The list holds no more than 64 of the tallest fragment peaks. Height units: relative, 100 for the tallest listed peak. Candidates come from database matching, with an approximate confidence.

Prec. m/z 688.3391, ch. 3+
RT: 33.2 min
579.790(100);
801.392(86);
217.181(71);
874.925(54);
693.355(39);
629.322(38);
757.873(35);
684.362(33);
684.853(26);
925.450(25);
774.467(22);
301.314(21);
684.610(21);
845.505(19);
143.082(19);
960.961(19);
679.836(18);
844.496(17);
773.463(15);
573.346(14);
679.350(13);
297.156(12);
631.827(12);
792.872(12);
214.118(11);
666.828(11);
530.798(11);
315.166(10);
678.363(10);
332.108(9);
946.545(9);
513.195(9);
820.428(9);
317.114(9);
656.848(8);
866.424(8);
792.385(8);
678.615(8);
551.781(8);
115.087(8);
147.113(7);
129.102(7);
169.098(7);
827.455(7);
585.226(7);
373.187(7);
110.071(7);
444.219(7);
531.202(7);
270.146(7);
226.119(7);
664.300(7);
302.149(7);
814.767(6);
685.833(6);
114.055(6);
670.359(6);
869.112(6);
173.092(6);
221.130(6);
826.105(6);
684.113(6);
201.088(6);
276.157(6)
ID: AAATFSEQVGGGSGGAGRGGAAAR
Assignment confidence: fairly confident, 90%
Share of listed intensity explained: 47%; Bond coverage: 8 of 23; Species: Mus musculus; Measured neutral mass: 2061.995 Da; Termini: one end was not made by the enzyme
Fragment assignments:
* 115.087 = a2
* 143.082 = b2
* 173.092 = int AT
* 214.118 = b3
* 297.156 = b4-H2O
* 315.166 = b4
* 444.219 = b5-H2O
* 579.790 = y15(2+)
* 629.322 = y16(2+)
* 693.355 = y17(2+)
* 757.873 = y18(2+)
* 792.385 = y19-H2O(2+)
* 792.872 = y19-NH3(2+)
* 801.392 = y19(2+)
* 874.925 = y20(2+)
* 925.450 = y21(2+)
* 960.961 = y22(2+)

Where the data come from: The sample is from Mus musculus. Experimental condition: strain: C57BL/10J; extract: SDS lysate, MED FASP LysC and trypsin digest. Protein digestion was performed with trypsin. Instrument = Q Exactive HF; fragmentation = HCD.